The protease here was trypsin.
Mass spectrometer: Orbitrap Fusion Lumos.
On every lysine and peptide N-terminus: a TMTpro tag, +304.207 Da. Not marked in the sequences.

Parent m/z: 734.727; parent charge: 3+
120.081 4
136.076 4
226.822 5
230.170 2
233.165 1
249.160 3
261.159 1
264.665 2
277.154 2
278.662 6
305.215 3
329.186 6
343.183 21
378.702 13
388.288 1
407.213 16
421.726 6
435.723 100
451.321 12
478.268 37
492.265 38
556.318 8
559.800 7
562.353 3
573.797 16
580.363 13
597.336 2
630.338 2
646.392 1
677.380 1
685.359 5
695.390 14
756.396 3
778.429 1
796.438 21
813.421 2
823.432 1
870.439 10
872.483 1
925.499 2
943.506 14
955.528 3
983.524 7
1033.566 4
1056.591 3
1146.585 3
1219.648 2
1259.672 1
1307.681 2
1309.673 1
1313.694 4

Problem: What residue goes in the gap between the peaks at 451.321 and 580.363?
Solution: They sit 129.042 apart, and that matches glutamate (E) (residue mass 129.043).

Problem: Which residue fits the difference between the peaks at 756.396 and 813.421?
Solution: A gap of 57.025 fits glycine (G), residue mass 57.021.

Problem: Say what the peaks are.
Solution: y1 (451.321); y2 (580.363); y3 (695.390); y4 (796.438); y5 (943.506); y6 (1056.591); y7 (1219.648); b2 (556.318); b2++ (278.662); b3 (685.359); b3++ (343.183); b4 (756.396); b4++ (378.702); b5 (813.421); b5++ (407.213); b6 (870.439); b6++ (435.723); b7 (983.524); b7++ (492.265); b8 (1146.585); b8++ (573.797); b9 (1259.672); b9++ (630.338); y2-H2O (562.353); y3-H2O (677.380); y4-H2O (778.429); y5-H2O (925.499); a7 (955.528); int(LF-CO) (233.165); int(IY-CO) (249.160); int(LF) (261.159); int(IY) (277.154); F immonium (120.081); Y immonium (136.076); tag ion (305.215)

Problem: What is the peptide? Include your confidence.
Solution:
1. NHEAGGIYLFTDEK (prob. 99%)

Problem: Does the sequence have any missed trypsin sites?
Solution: None were missed.

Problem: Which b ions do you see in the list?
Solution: b2, b3, b4, b5, b6, b7, b8 and b9.

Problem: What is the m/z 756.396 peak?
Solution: mz=756.396; ion=b4; description=the first 4 residues (NHEA), charge 1+